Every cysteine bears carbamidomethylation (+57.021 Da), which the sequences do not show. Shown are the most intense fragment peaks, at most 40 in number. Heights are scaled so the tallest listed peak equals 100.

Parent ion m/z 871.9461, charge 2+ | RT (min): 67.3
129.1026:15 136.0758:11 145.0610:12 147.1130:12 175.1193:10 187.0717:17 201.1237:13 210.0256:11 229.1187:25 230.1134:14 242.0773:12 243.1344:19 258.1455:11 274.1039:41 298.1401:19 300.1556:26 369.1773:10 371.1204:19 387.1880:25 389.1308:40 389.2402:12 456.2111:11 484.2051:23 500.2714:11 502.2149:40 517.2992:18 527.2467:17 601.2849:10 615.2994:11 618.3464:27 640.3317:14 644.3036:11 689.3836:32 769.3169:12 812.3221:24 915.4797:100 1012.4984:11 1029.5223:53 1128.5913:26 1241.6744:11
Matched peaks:
147.1130	y1
389.2402	y3
517.2992	y4
618.3464	y5
689.3836	y6
915.4797	y8
1029.5223	y9
1128.5913	y10
1241.6744	y11
229.1187	b2
502.2149	b5
615.2994	b6
129.1026	y1-18
258.1455	y2-18
500.2714	y4-17
1012.4984	y9-17
298.1401	b3-18
484.2051	b5-18
201.1237	a2
145.0610	int SG
187.0717	int GE
230.1134	int TQ
243.1344	int EL
274.1039	int SGE
300.1556	int GEL
387.1880	int SGEL
389.1308	int DSGE
527.2467	int PEATQ
640.3317	int PEATQL
ID: IDSGELVNPEATQLEK
Confidence: almost certain, 99%
Other candidates: none close
Modified residues: none
Calculated monoisotopic mass: 1741.8734 Da
Bond coverage: 10 of 15
Neutral mass: 1741.878 Da

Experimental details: The sample was digested using trypsin. Recorded with HCD fragmentation (instrument: Q Exactive).